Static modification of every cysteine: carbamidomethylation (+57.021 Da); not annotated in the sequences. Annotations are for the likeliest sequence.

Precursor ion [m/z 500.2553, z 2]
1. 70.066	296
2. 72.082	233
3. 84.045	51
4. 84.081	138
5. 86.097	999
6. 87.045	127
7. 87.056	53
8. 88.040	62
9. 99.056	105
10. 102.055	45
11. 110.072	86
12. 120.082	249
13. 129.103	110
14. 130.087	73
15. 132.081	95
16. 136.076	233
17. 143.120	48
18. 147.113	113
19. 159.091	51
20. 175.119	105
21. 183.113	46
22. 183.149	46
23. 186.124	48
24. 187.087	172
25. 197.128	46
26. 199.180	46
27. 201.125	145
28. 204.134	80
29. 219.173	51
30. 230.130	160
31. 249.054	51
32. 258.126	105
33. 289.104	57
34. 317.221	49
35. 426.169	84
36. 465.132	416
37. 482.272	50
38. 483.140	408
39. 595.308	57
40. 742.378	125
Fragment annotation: imm. K-NH3 (84.081) | imm. L/I (86.097) | imm. D (88.040) | imm. F (120.082) | y1-H2O+ (129.103) | y1-NH3+ (130.087) | imm. Y (136.076) | y1+ (147.113) | imm. W (159.091) | y2-H2O+ (186.124) | y2+ (204.134) | a2+ (230.130) | b2+ (258.126) | y3+ (317.221) | int(FDY) (426.169) | y5+ (595.308) | y6+ (742.378)
First choice: AWFDYLGK
Conf.: firm
Molecular formula: C50H66N10O12
Error: +9.9 ppm
Matched intensity: 50%
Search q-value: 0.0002
Source protein: Polypeptide N-acetylgalactosaminyltransferase 14 (GALNT14, Q96FL9)
Position in protein: 290-297
Organism: Homo sapiens
Order not fixed by the main ion series: A1-W2, D4-Y5

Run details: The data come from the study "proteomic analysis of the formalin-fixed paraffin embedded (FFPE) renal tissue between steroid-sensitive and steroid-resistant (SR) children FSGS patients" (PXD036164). Sample from Homo sapiens. For digestion, trypsin was used. Instrument: Q Exactive HF, HCD.